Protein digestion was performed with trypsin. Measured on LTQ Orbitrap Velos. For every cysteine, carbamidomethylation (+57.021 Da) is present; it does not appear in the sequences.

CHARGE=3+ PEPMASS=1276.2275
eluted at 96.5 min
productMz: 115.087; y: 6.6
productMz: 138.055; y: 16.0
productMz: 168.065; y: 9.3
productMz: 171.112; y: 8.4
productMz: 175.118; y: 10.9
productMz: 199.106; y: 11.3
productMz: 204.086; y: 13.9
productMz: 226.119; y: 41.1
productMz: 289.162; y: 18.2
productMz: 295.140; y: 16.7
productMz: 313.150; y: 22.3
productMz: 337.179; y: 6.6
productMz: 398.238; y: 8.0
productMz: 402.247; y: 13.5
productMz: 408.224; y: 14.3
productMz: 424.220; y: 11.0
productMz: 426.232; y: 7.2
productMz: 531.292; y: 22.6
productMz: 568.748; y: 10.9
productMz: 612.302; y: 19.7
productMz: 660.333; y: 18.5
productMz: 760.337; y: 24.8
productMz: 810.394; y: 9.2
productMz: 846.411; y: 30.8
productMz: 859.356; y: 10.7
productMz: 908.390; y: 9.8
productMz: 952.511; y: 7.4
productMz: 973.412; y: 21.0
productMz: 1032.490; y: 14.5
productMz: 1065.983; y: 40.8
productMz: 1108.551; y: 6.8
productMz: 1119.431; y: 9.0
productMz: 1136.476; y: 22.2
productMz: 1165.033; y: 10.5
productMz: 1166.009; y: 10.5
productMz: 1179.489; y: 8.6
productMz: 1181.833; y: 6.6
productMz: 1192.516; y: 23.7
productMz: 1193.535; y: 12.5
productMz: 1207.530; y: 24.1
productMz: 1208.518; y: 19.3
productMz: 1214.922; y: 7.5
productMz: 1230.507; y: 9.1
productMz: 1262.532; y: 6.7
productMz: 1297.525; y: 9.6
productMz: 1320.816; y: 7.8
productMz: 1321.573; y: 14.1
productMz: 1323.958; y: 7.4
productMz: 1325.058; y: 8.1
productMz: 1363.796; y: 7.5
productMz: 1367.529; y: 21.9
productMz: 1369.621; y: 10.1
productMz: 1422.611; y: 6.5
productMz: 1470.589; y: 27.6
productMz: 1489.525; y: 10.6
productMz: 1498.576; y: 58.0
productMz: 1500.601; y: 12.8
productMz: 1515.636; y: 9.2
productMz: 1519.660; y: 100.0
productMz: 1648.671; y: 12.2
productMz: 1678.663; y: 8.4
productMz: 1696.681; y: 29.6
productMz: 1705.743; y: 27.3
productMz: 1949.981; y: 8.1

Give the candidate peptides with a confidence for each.
EGSDRQWNYACMPTPQSLGEPTECWWEEINR
Confidence in the match: probable

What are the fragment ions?
1519.660 y11; 1498.576 b12; 226.119 int(PQ); 1065.983 y17++; 846.411 y6; 1696.681 b14; 1470.589 a12; 1705.743 y13; 760.337 y11++; 1207.530 b10; 1192.516 y8; 531.292 y4; 313.150 int(PQS); 1136.476 b9; 1367.529 b11; 973.412 b8; 612.302 int(PQSLGE); 660.333 y5; 289.162 y2; 295.140 int(PQS-H2O); 1032.490 y7; 1321.573 y9; 402.247 y3; 1648.671 b27++; 199.106 int(PT); 424.220 int(PTPQ); 175.118 y1; 568.748 b9++; 859.356 b7; 1165.033 y19++; 1119.431 b9-NH3; 1678.663 b14-H2O; 171.112 int(LG); 426.232 int(PQSL); 1422.611 y10

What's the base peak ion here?
m/z 1519.660 is y11: the last 11 residues (PTECWWEEINR), charge 1+.